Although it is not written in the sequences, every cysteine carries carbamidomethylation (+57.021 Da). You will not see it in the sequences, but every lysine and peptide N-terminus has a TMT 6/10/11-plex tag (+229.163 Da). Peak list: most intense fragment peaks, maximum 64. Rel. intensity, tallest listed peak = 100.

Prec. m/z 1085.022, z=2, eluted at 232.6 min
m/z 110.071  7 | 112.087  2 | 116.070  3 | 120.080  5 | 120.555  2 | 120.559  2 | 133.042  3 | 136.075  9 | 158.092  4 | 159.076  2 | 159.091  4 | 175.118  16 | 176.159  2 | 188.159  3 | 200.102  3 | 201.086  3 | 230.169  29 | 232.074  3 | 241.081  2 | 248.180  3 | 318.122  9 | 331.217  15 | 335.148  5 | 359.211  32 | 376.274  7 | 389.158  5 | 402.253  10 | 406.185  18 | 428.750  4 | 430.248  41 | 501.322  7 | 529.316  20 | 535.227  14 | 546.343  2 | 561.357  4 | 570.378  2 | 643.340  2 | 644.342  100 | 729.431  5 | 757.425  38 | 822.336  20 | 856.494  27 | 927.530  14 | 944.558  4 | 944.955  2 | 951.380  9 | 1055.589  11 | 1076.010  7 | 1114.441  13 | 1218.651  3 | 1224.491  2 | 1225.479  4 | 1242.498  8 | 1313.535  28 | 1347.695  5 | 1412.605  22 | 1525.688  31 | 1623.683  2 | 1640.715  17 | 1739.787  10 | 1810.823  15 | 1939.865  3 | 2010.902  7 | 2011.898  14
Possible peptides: {"EAVDIVAQYESAEEACR": "confident"}
Modifications: only the fixed ones
Elemental formula: C88[13C]4H146N23[15N]O34S
Bonds covered: 14 of 16
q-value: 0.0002
Taxon: Chlamydomonas reinhardtii
Observed mass: 2168.029 Da
Interpreted peaks: 112.09 = immonium R-NH3; 133.04 = immonium C(cam); 136.08 = immonium Y; 158.09 = y1-NH3; 159.08 = int(SA); 175.12 = y1; 200.10 = int(AQ); 201.09 = int(AE); 230.17 = tag ion; 232.07 = int(AC); 318.12 = y2-NH3; 331.22 = a1; 335.15 = y2; 359.21 = b1; 389.16 = y3-NH3; 402.25 = a2; 406.19 = y3; 430.25 = b2; 501.32 = a3; 529.32 = b3; 535.23 = y4; 644.34 = b4; 729.43 = a5; 757.43 = b5; 822.34 = y7; 856.49 = b6; 927.53 = b7; 951.38 = y8; 1055.59 = b8; 1076.01 = prec-H2O^2; 1114.44 = y9; 1218.65 = b9; 1224.49 = y10-H2O; 1225.48 = y10-NH3; 1242.50 = y10; 1313.54 = y11; 1347.70 = b10; 1412.61 = y12; 1525.69 = y13; 1623.68 = y14-NH3; 1640.72 = y14; 1739.79 = y15; 1810.82 = y16

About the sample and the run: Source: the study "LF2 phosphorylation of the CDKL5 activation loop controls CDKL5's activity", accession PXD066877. Taxon: Chlamydomonas reinhardtii. The sample: method: TMT 6-plex, Q Exactive Plus. The protein sample was treated with trypsin for digestion. Fragmentation | HCD.